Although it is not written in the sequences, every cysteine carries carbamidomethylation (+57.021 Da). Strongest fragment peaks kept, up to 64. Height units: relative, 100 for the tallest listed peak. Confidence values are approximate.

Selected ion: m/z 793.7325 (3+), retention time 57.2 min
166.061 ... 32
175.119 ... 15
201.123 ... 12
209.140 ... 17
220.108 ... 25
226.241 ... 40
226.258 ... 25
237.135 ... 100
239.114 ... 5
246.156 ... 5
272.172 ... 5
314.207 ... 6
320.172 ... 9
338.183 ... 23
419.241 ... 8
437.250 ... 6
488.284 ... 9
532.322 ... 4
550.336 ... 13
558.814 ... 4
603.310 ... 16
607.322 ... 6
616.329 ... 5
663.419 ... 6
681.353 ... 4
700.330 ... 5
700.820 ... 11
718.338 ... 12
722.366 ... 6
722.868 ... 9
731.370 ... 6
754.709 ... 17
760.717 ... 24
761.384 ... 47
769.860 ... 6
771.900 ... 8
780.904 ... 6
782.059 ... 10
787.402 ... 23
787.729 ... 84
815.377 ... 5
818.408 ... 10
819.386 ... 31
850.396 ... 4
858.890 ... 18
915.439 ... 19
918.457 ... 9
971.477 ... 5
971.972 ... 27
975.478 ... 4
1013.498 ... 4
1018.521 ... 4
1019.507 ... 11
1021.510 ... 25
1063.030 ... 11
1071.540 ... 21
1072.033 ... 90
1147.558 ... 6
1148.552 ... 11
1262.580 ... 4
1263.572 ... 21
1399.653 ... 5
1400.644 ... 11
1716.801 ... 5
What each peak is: y1 +R 175.119; y2 +A 246.156; y4 +EI 488.284; y5 +D 603.310; y6 +N(deam) 718.338; y7 +T 819.386; y8 +V 918.457; y9 +T 1019.507; y10 +E 1148.552; y11 +D 1263.572; y12 +H 1400.644; y12 2+ 700.820; y14 2+ +TQ 815.377; y15 2+ +S 858.890; y16 2+ +I 915.439; y17 2+ +L 971.972; y18 2+ +V 1021.510; y19 2+ +T 1072.033; b2 +VH 237.135; b3 +T 338.183; b4 +V 437.250; b5 +L 550.336; b6 +I 663.419; b10 2+ 558.814; b11 2+ +D 616.329; b13 2+ +ET 731.370; b14 2+ +V 780.904; y6-H2O 700.330; y19-H2O 2+ 1063.030; b3-H2O 320.172; b4-H2O 419.241; b5-H2O 532.322; b11-H2O 2+ 607.322; b13-H2O 2+ 722.366; b13-NH3 2+ 722.868; b14-H2O 2+ 771.900; a2 209.140; prec-H2O 3+ 787.729; int. TV 201.123; int. HT 239.114; int. TVL 314.207
Candidate: VHTVLISTQHDETVTN(deam)DEIAR
Match probability: 99%
Precursor error: +1.8 ppm
Bonds covered: 17 of 20
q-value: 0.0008
Measured neutral mass: 2378.176 Da

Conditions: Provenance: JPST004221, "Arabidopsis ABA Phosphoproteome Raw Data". Source species: Arabidopsis thaliana. The sample: strain: Col-0; genotype: wild type; material: shoot; treatment: abscisic acid (ABA); dose: 50 µM; time: 90 min; extract: phosphopeptide enrichment (HAMMOC). Proteins were cut into peptides with trypsin. Run on Q Exactive, fragmented with HCD.